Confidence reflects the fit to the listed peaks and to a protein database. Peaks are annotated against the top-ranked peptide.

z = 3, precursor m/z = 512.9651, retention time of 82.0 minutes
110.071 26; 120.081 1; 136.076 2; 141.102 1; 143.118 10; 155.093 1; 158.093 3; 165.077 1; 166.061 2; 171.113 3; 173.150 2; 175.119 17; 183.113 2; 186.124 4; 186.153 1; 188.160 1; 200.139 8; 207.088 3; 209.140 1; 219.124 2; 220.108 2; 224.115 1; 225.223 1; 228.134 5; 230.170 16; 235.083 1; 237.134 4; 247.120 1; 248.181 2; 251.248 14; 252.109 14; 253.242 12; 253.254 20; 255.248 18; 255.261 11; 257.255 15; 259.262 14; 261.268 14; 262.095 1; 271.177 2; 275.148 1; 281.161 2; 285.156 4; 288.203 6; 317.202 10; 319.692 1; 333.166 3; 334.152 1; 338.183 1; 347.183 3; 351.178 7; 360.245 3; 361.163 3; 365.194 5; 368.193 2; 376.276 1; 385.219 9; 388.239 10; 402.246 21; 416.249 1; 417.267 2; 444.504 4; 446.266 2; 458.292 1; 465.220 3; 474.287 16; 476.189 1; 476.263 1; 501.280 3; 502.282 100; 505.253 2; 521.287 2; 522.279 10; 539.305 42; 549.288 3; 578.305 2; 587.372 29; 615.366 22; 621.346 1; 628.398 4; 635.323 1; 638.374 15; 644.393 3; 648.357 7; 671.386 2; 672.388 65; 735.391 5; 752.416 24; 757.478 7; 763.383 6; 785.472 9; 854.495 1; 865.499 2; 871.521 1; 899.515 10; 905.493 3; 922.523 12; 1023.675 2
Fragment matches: 502.28 [b4], 672.39 [b6], 539.31 [y4], 587.37 [a5], 110.07 [immonium H], 752.42 [y6], 615.37 [b5], 402.25 [y3], 175.12 [y1], 230.17 [tag ion], 474.29 [a4], 638.37 [y5], 252.11 [internal-HN], 922.52 [y8], 317.20 [b1], 143.12 [internal-GI-CO], 522.28 [y4-NH3], 388.24 [b2], 899.52 [b8], 785.47 [b7], 385.22 [y3-NH3], 200.14 [internal-LN-CO], 351.18 [internal-NVH], 757.48 [a7], 288.20 [y2], 365.19 [internal-HNI], 228.13 [internal-LN], 735.39 [y6-NH3], 237.13 [internal-VH], 285.16 [internal-GLN], 644.39 [a6], 158.09 [y1-NH3], 360.25 [a2], 171.11 [internal-GI], 465.22 [internal-NVHN], 905.49 [y8-NH3], 271.18 [y2-NH3], 417.27 [a3], 865.50 [y7], 871.52 [a8], 224.12 [internal-HN-CO], 209.14 [internal-VH-CO], 621.35 [y5-NH3], 319.69 [y5 2+]
Sequence: (tmt)-SAGGIGLNVHNIR
Confidence: very high
Close rivals: none
PTMs: a TMT 6/10/11-plex tag on the N-terminus | Monoisotopic mass: 1535.8735 Da | Precursor error: -0.0 ppm | Matched intensity: 73% | Cleavages seen: 11 of 12

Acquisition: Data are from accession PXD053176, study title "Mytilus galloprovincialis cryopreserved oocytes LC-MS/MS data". Biological source: Mytilus galloprovincialis. Recorded for this sample: material: oocytes; multiplexed conditions: seawater control, DMSO 1.5 M, ethylene glycol 1.5 M, each cryoprotectant with flash freezing or monitored slow freezing; fraction: 6. Cleavage enzyme: trypsin. Instrument used: LTQ Orbitrap Elite.